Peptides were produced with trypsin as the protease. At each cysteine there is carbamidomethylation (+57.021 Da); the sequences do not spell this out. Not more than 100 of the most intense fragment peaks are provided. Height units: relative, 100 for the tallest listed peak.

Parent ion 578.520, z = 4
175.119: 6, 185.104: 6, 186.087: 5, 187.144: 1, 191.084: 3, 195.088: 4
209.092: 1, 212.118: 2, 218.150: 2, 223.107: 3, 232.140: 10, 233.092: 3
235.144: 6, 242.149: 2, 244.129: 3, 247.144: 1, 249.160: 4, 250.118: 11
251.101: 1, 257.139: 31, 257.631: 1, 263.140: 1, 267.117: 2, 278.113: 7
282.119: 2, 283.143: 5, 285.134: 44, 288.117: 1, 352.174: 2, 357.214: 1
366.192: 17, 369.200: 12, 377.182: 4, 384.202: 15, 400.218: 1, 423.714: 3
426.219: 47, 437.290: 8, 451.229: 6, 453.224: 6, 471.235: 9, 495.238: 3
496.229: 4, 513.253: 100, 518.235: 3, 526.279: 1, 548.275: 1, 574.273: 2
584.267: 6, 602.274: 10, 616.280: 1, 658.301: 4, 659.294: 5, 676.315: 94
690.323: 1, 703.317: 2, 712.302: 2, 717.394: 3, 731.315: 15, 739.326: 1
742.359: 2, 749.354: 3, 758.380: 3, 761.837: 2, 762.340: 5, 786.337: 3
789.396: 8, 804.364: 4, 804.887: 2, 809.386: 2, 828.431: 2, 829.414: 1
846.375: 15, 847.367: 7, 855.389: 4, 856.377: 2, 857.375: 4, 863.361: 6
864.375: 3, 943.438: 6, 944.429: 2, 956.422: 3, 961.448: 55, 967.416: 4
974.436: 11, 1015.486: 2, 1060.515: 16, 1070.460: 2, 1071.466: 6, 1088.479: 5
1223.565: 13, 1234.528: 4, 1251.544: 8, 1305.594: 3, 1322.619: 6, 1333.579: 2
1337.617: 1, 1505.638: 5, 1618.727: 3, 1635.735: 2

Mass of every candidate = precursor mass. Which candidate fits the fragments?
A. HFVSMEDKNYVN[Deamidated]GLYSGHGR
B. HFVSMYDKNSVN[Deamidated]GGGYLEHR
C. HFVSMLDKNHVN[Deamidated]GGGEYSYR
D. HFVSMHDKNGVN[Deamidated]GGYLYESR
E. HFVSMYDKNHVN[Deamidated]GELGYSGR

Chosen: A (HFVSMEDKNYVN[Deamidated]GLYSGHGR). The b and y ion matches total 24 for A, 7 for B, 8 for C, 9 for D and 8 for E.

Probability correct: 98%
Identified fragments:
175.119 y1
185.104 y3++
195.088 int GH
223.107 int YS-CO
232.140 y2
233.092 int YS-H2O
235.144 int YV-CO
244.129 int DK
247.144 int FV
250.118 int NY-CO
251.101 int YS
257.139 a2
263.140 int YV
278.113 int NY
282.119 int SGH
285.134 b2
352.174 y3-NH3
366.192 b3-H2O
369.200 y3
377.182 int NYV
384.202 b3
423.714 y8++
426.219 y4
453.224 b4-H2O
471.235 b4
495.238 y5-H2O
496.229 y5-NH3
513.253 y5
584.267 b5-H2O
602.274 b5
658.301 y6-H2O
659.294 y6-NH3
676.315 y6
703.317 a6
731.315 b6
761.837 b13++
789.396 y7
855.389 y15++
944.429 y9-NH3
956.422 b8-H2O
961.448 y9
974.436 b8
1060.515 y10
1070.460 b9-H2O
1071.466 b9-NH3
1088.479 b9
1223.565 y11
1234.528 b10-NH3
1251.544 b10
1333.579 b11-NH3
1337.617 y12
1505.638 b13-NH3
1618.727 b14-NH3
1635.735 b14